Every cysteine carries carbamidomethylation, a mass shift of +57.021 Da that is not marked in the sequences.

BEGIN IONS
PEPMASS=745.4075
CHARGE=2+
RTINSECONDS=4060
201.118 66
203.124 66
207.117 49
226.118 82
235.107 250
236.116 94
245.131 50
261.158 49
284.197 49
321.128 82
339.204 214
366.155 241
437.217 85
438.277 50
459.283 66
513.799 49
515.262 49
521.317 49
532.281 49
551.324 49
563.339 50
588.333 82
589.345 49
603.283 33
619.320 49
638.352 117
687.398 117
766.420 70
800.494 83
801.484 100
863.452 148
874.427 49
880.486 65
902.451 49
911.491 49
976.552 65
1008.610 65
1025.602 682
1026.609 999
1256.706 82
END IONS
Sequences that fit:
1. YAMVPQLVEAQLK, 0.99
Modifications: none; Chemical formula: C68H112N16O19S; Mass error: -0.4 ppm; Order taken from the database: Y1-A2, P5-Q6, E9-K13
Matched peaks:
| m/z | ion |
|---|---|
| 1025.602 | y9 |
| 235.107 | b2 |
| 366.155 | b3 |
| 339.204 | internal-PQL |
| 687.398 | y6 |
| 638.352 | internal-PQLVEA |
| 800.494 | y7 |
| 588.333 | y5 |

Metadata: Sample species: Oncorhynchus mykiss. Sample details: material: posterior intestinal mucosa; treatment: Yersinia ruckeri biotype 1 (CSF007-82) bath exposure; time: 3 days post exposure; extract: FASP tryptic digest. Enzymatic digestion was performed using trypsin. Mass spectrometer used: TripleTOF 5600.